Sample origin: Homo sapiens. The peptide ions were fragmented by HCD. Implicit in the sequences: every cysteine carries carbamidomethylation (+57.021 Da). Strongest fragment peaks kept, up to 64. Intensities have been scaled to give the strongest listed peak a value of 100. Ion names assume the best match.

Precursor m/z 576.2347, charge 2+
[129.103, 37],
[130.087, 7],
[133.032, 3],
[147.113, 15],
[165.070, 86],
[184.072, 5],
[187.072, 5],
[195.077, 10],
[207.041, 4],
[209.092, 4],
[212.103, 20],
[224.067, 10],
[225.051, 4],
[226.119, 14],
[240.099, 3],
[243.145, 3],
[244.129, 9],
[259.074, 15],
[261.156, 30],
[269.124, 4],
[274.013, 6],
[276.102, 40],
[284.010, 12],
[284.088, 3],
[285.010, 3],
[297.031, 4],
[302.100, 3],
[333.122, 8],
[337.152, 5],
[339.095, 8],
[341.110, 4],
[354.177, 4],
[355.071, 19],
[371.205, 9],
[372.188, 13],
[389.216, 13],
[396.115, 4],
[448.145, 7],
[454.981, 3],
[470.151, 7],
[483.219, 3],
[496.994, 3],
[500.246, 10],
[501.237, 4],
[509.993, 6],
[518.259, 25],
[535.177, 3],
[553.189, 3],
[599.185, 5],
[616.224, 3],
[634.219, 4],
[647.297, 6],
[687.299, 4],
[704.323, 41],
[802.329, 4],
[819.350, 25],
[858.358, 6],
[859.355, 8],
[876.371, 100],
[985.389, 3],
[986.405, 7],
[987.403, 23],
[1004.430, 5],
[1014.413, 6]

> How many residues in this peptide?
It contains 10 residues.

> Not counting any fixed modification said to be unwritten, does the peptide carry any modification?
Yes, this peptide carries oxidation on M1.

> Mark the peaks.
y1 +K 147.113, y2 +N 261.156, y3 +Q 389.216, y4 +E 518.259, y5 +E 647.297, y6 +G 704.323, y7 +D 819.350, y8 +G 876.371, y9 +Q 1004.430, b2 +M[+15.9949]Q 276.102, b3 +G 333.122, b6 +DGE 634.219, y1-H2O 129.103, y1-NH3 130.087, y2-H2O 243.145, y2-NH3 244.129, y3-H2O 371.205, y3-NH3 372.188, y4-H2O 500.246, y6-NH3 687.299, y7-NH3 802.329, y8-H2O 858.358, y9-NH3 987.403, b2-CH4SO 212.103, b2-NH3 259.074, b3-CH4SO 269.124, internal-GE 187.072, internal-DGE-H2O 284.088, internal-DGE 302.100

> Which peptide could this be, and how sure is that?
- M[+15.9949]QGDGEEQNK (very strong)

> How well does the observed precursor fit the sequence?
With a calculated m/z of 576.2353, the error comes to -1.1 ppm.

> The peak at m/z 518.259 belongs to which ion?
m/z 518.259: y4, the last 4 residues (EQNK), charge 1+.